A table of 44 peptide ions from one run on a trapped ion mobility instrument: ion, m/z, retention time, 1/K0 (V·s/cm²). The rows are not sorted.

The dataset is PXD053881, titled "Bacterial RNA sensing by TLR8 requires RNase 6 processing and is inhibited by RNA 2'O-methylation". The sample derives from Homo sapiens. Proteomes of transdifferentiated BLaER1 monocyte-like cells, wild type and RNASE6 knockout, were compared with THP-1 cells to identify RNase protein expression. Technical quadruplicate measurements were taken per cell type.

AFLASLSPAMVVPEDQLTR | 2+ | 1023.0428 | 84.2 min | 1.195
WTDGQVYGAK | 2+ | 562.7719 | 21.7 min | 0.867
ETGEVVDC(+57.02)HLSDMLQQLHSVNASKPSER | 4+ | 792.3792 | 68.5 min | 1.001
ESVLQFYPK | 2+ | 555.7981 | 55.1 min | 0.892
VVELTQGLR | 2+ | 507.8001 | 34.8 min | 0.845
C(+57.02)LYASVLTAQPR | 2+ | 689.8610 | 52.5 min | 1.025
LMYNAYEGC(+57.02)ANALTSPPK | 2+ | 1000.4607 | 59.2 min | 1.180
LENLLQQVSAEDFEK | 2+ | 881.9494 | 76.4 min | 1.101
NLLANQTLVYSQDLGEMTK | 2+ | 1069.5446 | 76.5 min | 1.214
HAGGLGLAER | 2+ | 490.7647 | 10.4 min | 0.820
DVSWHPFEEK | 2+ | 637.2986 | 43.8 min | 0.949
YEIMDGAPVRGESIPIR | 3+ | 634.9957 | 59.1 min | 0.883
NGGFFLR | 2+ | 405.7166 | 50.0 min | 0.768
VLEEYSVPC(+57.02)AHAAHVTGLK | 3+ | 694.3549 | 41.4 min | 0.898
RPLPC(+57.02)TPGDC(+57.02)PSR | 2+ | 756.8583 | 13.4 min | 1.012
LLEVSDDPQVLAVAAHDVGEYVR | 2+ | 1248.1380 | 85.5 min | 1.353
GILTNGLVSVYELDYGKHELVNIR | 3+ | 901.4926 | 81.4 min | 1.070
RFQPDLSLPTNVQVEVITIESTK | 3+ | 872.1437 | 84.0 min | 1.000
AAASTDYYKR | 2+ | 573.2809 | 7.5 min | 0.928
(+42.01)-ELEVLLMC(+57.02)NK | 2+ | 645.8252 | 82.2 min | 0.932
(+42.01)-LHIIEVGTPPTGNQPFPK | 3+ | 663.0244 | 73.1 min | 0.829
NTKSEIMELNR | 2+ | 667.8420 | 26.7 min | 0.941
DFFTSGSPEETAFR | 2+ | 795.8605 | 67.8 min | 1.024
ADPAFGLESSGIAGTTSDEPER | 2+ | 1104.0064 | 60.9 min | 1.191
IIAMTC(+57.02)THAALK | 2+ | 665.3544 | 26.4 min | 0.977
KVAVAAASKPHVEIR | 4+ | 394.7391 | 12.2 min | 0.765
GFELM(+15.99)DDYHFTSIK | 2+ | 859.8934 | 63.9 min | 1.094
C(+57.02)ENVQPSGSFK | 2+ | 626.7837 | 14.3 min | 0.915
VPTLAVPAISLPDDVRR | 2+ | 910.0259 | 73.9 min | 1.193
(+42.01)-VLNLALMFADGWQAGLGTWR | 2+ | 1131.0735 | 93.4 min | 1.236
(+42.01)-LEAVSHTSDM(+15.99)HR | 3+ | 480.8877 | 15.5 min | 0.749
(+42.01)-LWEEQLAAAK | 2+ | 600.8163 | 66.0 min | 0.956
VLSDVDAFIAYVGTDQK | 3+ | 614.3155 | 83.6 min | 0.928
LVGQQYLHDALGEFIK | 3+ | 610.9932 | 81.7 min | 0.840
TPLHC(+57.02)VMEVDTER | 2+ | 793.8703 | 34.5 min | 1.040
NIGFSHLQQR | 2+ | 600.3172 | 20.5 min | 0.949
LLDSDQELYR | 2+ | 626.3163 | 39.7 min | 0.954
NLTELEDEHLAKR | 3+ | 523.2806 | 26.5 min | 0.793
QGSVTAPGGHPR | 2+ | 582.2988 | 6.1 min | 0.877
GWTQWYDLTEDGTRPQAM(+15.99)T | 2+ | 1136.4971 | 74.7 min | 1.215
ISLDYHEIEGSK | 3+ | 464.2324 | 43.8 min | 0.775
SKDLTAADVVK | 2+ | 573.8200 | 16.7 min | 0.900
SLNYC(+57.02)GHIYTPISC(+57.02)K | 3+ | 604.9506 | 44.6 min | 0.826
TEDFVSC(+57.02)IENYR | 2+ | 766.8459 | 67.4 min | 1.049